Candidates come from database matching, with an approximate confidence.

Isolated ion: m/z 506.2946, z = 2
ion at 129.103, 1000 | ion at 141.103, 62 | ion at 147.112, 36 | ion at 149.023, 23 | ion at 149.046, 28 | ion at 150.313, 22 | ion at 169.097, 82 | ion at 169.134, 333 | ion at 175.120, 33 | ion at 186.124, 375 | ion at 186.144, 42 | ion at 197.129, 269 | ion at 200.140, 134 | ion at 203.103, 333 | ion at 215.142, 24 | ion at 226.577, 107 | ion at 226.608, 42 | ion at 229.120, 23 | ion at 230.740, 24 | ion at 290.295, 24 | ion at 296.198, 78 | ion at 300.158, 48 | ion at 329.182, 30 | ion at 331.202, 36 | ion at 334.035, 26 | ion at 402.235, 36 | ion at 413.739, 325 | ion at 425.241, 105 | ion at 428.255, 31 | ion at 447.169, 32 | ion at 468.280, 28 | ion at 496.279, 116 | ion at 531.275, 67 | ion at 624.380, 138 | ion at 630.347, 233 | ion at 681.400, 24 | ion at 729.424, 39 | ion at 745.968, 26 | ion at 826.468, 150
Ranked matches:
#1 GKPVVEAKPS [99%]
Modifications: none | Molecular formula: C45H78N12O14 | Intensity explained: 46% | Bonds covered: 7 of 9 | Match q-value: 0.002 | Measured neutral mass: 1010.575 Da | Specificity: one end was not made by the enzyme | Stretches of unproven order: G1-K2, P9-S10
Fragment matches:
mz,ion
169.097,b2-NH3
186.124,b2
203.103,y2
296.198,internal PVV
300.158,internal VEA
329.182,internal EAK
331.202,y3
402.235,y4
413.739,y8 2+
425.241,internal PVVE
428.255,internal VEAK
496.279,internal PVVEA
531.275,y5
630.347,y6
681.400,b7
729.424,y7
826.468,y8

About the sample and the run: Sampled organism(s): Arabidopsis thaliana. Recorded for this sample: strain: Col-0; genotype: wild type; treatment: 15N metabolic labelling. Protein digestion was performed with trypsin. Run on Orbitrap Exploris 240, fragmented with HCD.